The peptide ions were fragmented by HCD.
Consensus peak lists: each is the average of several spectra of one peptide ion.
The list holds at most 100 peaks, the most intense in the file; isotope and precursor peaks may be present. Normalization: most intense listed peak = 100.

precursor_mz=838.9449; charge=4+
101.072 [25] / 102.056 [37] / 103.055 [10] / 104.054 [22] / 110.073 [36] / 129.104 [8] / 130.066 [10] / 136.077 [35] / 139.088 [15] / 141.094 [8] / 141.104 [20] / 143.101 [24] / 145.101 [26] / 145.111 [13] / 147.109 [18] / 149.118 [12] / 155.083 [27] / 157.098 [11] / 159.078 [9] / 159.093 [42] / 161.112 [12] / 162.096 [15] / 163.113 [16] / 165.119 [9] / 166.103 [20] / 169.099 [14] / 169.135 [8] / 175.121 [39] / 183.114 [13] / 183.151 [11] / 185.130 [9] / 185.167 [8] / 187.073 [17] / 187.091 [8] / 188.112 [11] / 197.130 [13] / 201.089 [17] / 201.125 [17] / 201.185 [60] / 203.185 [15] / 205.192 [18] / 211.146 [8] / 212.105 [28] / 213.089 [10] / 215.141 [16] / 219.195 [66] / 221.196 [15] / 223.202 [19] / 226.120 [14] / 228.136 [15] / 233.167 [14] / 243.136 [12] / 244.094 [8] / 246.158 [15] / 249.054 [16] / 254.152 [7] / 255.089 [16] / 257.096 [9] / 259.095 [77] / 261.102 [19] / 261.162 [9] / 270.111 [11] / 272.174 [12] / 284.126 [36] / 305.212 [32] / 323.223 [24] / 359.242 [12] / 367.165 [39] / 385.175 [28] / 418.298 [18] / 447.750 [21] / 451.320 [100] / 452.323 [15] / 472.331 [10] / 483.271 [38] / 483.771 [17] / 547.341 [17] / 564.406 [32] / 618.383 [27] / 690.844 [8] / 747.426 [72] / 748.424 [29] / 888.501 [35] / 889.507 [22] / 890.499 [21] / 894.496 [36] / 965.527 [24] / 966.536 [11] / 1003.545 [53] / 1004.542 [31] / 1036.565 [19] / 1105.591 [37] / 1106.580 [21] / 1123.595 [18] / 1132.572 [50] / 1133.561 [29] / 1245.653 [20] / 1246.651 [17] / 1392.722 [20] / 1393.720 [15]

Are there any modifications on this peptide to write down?
Yes. On the peptide: an iTRAQ 8-plex tag on the N-terminus and deamidation on N20.

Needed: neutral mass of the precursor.
3351.750 Da, found by subtracting 1.00728 from the m/z and multiplying the difference by 4.

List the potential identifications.
[+304.2054]-ELAEFAASLVQPGETIFIEN[+0.9840]GSSNALLAR - near certain, 98%

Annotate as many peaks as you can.
| m/z | ion |
|---|---|
| 101.072 | Q immonium |
| 102.056 | E immonium |
| 175.121 | y1 |
| 246.158 | y2 |
| 284.126 | int(PGE) |
| 305.212 | tag ion |
| 359.242 | y3 |
| 385.175 | int(PGET) |
| 472.331 | y4 |
| 547.341 | b2 |
| 618.383 | b3 |
| 747.426 | b4 |
| 748.424 | b4 iso1 |
| 888.501 | y9 |
| 889.507 | y9 iso1 |
| 890.499 | y9 iso2 |
| 894.496 | b5 |
| 965.527 | b6 |
| 966.536 | b6 iso1 |
| 1003.545 | y10 |
| 1004.542 | y10 iso1 |
| 1036.565 | b7 |
| 1105.591 | b8-H2O |
| 1106.580 | y21-H2O++ |
| 1123.595 | b8 |
| 1132.572 | y11 |
| 1133.561 | y11 iso1 |
| 1245.653 | y12 |
| 1246.651 | y12 iso1 |
| 1392.722 | y13 |
| 1393.720 | y13 iso1 |

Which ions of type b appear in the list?
b2, b3, b4, b5, b6, b7 and b8.

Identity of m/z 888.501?
It is y9 at m/z 888.501: the last 9 residues (GSSNALLAR), charge 1+.

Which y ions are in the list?
y1, y2, y3, y4, y9, y10, y11, y12 and y13.